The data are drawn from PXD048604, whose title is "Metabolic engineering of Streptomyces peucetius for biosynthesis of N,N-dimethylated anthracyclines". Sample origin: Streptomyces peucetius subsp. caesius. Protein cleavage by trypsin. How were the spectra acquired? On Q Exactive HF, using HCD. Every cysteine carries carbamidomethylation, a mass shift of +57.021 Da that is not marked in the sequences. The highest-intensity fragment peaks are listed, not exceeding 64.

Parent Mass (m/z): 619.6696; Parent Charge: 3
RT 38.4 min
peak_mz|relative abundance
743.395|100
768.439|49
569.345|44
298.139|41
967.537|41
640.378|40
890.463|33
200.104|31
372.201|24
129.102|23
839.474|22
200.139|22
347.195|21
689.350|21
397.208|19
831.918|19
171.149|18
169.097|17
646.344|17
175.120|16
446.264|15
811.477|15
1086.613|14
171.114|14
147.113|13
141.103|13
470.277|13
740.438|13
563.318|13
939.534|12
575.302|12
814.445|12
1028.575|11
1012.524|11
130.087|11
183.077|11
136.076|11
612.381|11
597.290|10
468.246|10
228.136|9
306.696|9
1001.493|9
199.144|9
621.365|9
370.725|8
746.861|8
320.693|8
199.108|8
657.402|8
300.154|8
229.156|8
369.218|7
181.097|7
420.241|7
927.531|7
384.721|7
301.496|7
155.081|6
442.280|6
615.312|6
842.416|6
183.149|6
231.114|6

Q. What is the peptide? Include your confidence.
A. AREIVAQAQFPAEVAEK
Estimated confidence: 99%

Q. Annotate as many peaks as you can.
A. 743.40: y7, 768.44: b7, 569.35: b5, 298.14: internal-PAE, 967.54: b9, 640.38: b6, 890.46: y8, 200.10: internal-AQ, 372.20: y7++, 129.10: y1-H2O, 839.47: b8, 347.20: y3, 397.21: internal-PAEV, 169.10: internal-PA, 646.34: y6, 446.26: y4, 811.48: a8, 171.11: internal-VA, 147.11: y1, 141.10: internal-PA-CO, 470.28: b4, 740.44: a7, 939.53: a9, 575.30: y5, 130.09: y1-NH3, 612.38: a6, 597.29: internal-PAEVAE, 468.25: internal-PAEVA, 1001.49: y9-NH3, 320.69: b6++, 300.15: internal-AEV, 420.24: b8++, 384.72: b7++, 442.28: a4

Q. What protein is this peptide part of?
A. Succinate--CoA ligase [ADP-forming] subunit beta (sucC, A0ABY6IA98), residues 153 to 169.

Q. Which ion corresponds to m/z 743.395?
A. mz=743.395; ion=y7; description=the last 7 residues (PAEVAEK), charge 1+